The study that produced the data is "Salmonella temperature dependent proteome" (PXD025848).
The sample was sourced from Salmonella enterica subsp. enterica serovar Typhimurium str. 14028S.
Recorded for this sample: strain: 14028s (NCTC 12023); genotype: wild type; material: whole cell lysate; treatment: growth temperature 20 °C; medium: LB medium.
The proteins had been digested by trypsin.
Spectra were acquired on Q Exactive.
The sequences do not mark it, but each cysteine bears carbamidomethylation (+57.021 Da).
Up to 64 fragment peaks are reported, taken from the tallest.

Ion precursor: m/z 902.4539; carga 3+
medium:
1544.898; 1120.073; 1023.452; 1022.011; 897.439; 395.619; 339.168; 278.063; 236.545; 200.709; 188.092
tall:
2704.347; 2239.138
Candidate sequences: {"(-17.03)-QVQQPVLDRYQQHGMAPLTQEQK": 0.60, "other": 0.40}
What each peak is: b3 (339.168) | y17(2+) (1022.011) | y19(2+) (1120.073) | y19 (2239.138)